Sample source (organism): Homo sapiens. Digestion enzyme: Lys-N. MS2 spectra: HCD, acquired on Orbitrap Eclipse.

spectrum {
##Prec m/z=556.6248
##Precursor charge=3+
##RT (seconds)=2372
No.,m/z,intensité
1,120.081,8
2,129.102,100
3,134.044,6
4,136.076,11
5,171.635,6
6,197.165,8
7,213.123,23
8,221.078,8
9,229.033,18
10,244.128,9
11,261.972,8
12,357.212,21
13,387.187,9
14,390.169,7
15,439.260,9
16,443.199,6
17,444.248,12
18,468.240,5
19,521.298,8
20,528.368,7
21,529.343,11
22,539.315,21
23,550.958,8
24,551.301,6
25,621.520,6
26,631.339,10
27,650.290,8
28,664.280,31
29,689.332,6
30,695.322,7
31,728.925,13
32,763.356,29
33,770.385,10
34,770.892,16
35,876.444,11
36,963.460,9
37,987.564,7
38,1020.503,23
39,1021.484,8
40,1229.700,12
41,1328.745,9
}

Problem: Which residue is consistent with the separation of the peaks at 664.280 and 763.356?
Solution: The separation is 99.076, consistent with valine (V) at residue mass 99.068.

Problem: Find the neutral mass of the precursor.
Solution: Subtract 1.00728 from the m/z and multiply the result by 3: 1666.853 Da.

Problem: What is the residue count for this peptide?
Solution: 15 amino acid residues.

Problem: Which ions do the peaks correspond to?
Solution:
y6 664.28
y7 763.36
y10 1020.50
int(DLK) 357.21
y14++ M+1 770.89
b8-H2O++ 444.25
b11-H2O 1229.70
y8 876.44
immonium Y 136.08
y12++ 631.34
y14++ 770.39
y9 963.46
y2 221.08
parent-NH3+++ 550.96
b9-NH3 987.56
b3-NH3 390.17
y1 134.04

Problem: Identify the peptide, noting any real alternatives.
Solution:
  KYDLKGSLVSREASD (confident, 99%)